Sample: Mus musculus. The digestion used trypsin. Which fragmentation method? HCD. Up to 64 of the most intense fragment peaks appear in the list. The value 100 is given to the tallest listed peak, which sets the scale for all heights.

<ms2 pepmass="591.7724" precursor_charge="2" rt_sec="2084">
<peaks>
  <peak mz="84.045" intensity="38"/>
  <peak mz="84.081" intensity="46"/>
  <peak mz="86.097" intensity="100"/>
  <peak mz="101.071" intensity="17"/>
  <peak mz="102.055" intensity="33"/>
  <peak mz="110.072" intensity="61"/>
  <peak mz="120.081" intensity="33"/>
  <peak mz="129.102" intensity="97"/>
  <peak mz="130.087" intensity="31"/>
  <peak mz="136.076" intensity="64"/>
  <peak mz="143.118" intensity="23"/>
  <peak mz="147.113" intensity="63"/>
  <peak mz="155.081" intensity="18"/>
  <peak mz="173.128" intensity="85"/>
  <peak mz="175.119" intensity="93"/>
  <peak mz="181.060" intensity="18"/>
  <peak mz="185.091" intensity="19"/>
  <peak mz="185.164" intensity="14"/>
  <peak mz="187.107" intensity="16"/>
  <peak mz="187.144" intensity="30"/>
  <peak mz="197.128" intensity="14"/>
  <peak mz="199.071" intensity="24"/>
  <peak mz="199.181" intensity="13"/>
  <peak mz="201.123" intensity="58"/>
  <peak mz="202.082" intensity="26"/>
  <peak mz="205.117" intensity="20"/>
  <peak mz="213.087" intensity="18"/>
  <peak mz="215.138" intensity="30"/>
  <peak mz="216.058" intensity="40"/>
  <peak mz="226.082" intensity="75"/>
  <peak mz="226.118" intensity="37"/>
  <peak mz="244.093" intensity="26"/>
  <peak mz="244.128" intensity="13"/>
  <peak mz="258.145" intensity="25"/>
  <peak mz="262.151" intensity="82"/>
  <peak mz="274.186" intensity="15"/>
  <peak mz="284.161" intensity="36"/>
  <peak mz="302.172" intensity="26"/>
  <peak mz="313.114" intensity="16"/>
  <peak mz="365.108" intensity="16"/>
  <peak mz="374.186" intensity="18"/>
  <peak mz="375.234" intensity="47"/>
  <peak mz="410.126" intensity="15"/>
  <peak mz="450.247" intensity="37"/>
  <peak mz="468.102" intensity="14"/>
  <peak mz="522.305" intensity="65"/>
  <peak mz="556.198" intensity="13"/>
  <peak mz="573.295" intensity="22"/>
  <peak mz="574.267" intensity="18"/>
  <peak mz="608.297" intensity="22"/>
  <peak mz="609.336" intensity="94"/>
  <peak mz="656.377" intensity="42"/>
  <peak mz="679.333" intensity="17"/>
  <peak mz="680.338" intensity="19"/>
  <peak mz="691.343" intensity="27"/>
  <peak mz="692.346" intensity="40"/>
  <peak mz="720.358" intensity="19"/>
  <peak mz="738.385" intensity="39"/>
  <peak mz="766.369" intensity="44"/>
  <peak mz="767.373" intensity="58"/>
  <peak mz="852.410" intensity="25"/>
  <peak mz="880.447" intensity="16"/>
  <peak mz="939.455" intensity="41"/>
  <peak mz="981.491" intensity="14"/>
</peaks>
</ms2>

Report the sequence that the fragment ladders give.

The precursor is at m/z 591.7724, its charge is 2+, and its neutral mass is 1181.530 Da.

The y series goes from the C-terminus, and its starting value is water plus a proton (19.018):
y1 175.119: +156.101 = R
y2 262.151: +87.032 = S
y3 375.234: +113.083 = L/I
y4 522.305: +147.071 = F
y5 609.336: +87.031 = S
y6 738.385: +129.049 = E
y8 939.455: +201.070 = a mass that would fit N + S
Last y ion to MH+: 243.08 = a mass that would fit D + Q, or E + N, or G + W

Putting the steps together: [gap 243.08][gap 201.070]ESFLSR. This is not a full sequence. Each L may be isoleucine.

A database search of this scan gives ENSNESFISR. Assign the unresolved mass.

- EN: calculated 243.086, observed 243.08
- SN: calculated 201.075, observed 201.070
Calculated mass 1181.531 Da; observed 1181.530 Da.

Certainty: 99%
Assignments: 84.045: Imm-E-H2O, 86.097: Imm-L/I, 102.055: a1, 120.081: Imm-F, 175.119: y1, 226.082: b2-H2O, 244.093: b2, 262.151: y2, 313.114: b3-H2O, 375.234: y3, 522.305: y4, 556.198: b5-H2O, 609.336: y5, 738.385: y6, 939.455: y8